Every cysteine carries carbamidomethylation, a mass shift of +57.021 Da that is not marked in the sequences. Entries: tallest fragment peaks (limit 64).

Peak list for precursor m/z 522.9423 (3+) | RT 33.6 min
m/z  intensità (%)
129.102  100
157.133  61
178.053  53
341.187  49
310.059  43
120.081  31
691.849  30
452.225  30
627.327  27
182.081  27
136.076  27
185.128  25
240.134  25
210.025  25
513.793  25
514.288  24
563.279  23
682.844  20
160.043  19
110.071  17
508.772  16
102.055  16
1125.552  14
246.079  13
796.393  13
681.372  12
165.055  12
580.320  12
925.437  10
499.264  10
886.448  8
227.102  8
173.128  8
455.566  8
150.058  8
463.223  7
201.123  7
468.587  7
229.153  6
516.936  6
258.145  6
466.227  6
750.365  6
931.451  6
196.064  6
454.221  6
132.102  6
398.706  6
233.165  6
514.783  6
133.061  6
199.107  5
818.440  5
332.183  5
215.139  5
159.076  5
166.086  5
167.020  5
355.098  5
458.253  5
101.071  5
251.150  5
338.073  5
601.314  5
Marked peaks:
- a2, 157.13
- y5++, 341.19
- y11++, 691.85
- y3, 452.23
- y10++, 627.33
- y1, 182.08
- Y immonium, 136.08
- b2, 185.13
- int EK-H2O, 240.13
- y9++, 563.28
- y11-H2O++, 682.84
- E immonium, 102.06
- y9, 1125.55
- y6, 796.39
- y5, 681.37
- y4, 580.32
- y7, 925.44
- y12+++, 499.26
- b8, 886.45
- int SL-CO, 173.13
- y7++, 463.22
- int SL, 201.12
- precursor-H2O+++, 516.94
- int EK, 258.15
- y7-H2O++, 454.22
- y5-H2O++, 332.18
Peptide matches:
#1 ALEKSLEDTKNRY [99%]
Precursor mass error: +0.1 ppm
Intensity explained: 48%
Backbone bonds with an ion: 10 of 12
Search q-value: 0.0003
From protein: Keratin, type I cytoskeletal 9 (KRT9, P35527)
Taxon: Homo sapiens
Peptide ends: one end was not made by the enzyme

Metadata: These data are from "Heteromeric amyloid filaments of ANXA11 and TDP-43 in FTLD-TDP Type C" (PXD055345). organism=Homo sapiens. The proteins had been digested by chymotrypsin. Which instrument and fragmentation? Q Exactive Plus and HCD.